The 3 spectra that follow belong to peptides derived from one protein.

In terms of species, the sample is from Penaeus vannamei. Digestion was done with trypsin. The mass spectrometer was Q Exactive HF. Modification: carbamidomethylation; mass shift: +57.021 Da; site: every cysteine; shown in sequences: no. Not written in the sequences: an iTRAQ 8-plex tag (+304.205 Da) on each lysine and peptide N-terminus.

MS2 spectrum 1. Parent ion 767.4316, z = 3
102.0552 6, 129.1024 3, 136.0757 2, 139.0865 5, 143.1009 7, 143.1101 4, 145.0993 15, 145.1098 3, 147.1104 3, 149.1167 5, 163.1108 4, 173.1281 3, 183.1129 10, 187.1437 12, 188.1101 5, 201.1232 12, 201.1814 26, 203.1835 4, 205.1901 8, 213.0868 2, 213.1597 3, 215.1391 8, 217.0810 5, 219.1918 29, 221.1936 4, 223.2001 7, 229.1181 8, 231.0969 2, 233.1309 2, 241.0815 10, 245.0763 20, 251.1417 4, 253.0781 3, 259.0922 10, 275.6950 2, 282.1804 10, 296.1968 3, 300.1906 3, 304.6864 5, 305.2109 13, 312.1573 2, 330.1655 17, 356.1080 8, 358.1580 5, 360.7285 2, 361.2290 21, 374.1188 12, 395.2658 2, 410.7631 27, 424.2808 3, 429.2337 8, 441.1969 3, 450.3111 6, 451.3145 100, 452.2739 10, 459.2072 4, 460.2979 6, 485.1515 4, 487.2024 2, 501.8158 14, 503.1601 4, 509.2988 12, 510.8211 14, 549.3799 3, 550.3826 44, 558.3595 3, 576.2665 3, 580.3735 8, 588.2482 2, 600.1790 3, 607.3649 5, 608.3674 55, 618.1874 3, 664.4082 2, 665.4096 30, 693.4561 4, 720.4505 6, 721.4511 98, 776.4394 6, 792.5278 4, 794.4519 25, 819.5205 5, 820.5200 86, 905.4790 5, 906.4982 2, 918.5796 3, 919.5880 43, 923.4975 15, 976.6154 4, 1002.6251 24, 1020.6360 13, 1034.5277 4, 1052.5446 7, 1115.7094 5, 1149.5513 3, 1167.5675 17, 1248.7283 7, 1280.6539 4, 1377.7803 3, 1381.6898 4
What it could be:
1) FGVLVVTLDEEEDVK, very high
Explained peaks: y1 (451.3145), y2 (550.3826), y2^2 (275.6950), y3 (665.4096), y4 (794.4519), y5 (923.4975), y6 (1052.5446), y7 (1167.5675), y8 (1280.6539), y9 (1381.6898), b1 (452.2739), b2 (509.2988), b3 (608.3674), b4 (721.4511), b5 (820.5200), b6 (919.5880), b7 (1020.6360), b10 (1377.7803), y4-18 (776.4394), y5-18 (905.4790), y6-18 (1034.5277), y7-18 (1149.5513), b7-18 (1002.6251), b8-18 (1115.7094), a1 (424.2808), a3 (580.3735), a4 (693.4561), a5 (792.5278), int(VT-28) (173.1281), int(VT-18) (183.1129), int(TL-28) (187.1437), int(VT) (201.1232), int(VL) (213.1597), int(TL) (215.1391), int(DE-28) (217.0810), int(LD) (229.1181), int(EE-28) (231.0969), int(EE-18) (241.0815), int(DE) (245.0763), int(EE) (259.0922), int(VVT-18) (282.1804), int(VVT) (300.1906), int(TLD) (330.1655), int(DEE-18) (356.1080), int(LDE) (358.1580), int(DEE) (374.1188), int(VTLD) (429.2337), int(TLDE) (459.2072), int(LDEE) (487.2024), int(DEEE) (503.1601), E immonium (102.0552), tag ion (305.2109)

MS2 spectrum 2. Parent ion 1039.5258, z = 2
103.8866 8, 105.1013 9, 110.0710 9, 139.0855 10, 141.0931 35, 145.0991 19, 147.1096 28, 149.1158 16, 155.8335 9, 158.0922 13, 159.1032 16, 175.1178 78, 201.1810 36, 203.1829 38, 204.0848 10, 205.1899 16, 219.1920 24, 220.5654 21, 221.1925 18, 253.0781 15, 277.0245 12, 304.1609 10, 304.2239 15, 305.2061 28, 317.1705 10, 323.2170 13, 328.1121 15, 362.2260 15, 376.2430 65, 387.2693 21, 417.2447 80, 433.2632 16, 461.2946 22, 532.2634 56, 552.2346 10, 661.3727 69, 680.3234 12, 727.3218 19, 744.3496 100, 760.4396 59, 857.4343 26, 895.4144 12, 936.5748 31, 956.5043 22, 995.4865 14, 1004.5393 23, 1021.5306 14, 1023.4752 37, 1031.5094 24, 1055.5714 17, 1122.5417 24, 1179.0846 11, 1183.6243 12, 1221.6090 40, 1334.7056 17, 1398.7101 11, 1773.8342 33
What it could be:
1) AGSCSQQVVIPDDLER, very high
Explained peaks: y1 (175.1178), y2 (304.1609), y3 (417.2447), y4 (532.2634), y6 (744.3496), y7 (857.4343), y8 (956.5043), y9 (1055.5714), y10 (1183.6243), y12 (1398.7101), b1 (376.2430), b2 (433.2632), b4 (680.3234), b6 (895.4144), b7 (1023.4752), b8 (1122.5417), b9 (1221.6090), b10 (1334.7056), y1-17 (158.0922), y6-17 (727.3218), a7 (995.4865), int(PDD) (328.1121)

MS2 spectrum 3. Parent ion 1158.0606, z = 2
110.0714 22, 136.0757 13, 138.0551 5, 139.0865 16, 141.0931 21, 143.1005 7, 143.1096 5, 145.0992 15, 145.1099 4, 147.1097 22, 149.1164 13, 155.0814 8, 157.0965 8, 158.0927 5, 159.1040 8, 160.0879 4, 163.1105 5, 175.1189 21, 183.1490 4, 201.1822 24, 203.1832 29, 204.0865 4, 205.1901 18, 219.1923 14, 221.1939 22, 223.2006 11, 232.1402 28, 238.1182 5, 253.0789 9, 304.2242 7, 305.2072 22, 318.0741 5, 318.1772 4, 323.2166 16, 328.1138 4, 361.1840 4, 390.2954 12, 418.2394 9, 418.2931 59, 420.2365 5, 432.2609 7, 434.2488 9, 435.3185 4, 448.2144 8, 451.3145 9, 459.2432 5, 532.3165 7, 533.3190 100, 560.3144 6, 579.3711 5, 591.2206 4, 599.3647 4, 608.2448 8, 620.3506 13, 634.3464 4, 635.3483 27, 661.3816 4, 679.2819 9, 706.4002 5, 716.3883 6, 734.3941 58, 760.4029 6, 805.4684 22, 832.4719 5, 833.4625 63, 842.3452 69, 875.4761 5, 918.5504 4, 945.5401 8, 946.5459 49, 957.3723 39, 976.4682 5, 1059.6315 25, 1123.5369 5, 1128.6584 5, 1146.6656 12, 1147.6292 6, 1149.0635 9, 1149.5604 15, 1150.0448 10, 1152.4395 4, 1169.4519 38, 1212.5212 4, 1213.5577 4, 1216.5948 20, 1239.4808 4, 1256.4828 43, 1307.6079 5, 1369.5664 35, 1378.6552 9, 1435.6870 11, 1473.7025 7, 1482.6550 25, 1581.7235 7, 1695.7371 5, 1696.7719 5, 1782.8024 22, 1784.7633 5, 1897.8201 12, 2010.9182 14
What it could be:
1) LDSNVILSPDDYACSEGR, very high
Explained peaks: y1 (175.1189), y2 (232.1402), y3 (361.1840), y4 (448.2144), y5 (608.2448), y6 (679.2819), y7 (842.3452), y8 (957.3723), y10 (1169.4519), y11 (1256.4828), y12 (1369.5664), y13 (1482.6550), y14 (1581.7235), y16 (1782.8024), y17 (1897.8201), b1 (418.2931), b2 (533.3190), b3 (620.3506), b4 (734.3941), b5 (833.4625), b6 (946.5459), b7 (1059.6315), b8 (1146.6656), y1-17 (158.0927), y5-17 (591.2206), b4-18 (716.3883), b8-18 (1128.6584), a4 (706.4002), a5 (805.4684), a6 (918.5504), precursor-18^2 (1149.0635), int(PDD) (328.1138), Y immonium (136.0757), precursor-18^2 iso1 (1149.5604)

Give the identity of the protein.
Uncharacterized protein (C7M84_002122, A0A3R7N7C0).

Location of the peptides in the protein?
LDSNVILSPDDYACSEGR (146-163), AGSCSQQVVIPDDLER (164-179), FGVLVVTLDEEEDVK (180-194).

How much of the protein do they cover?
49 out of 287 residues (17%).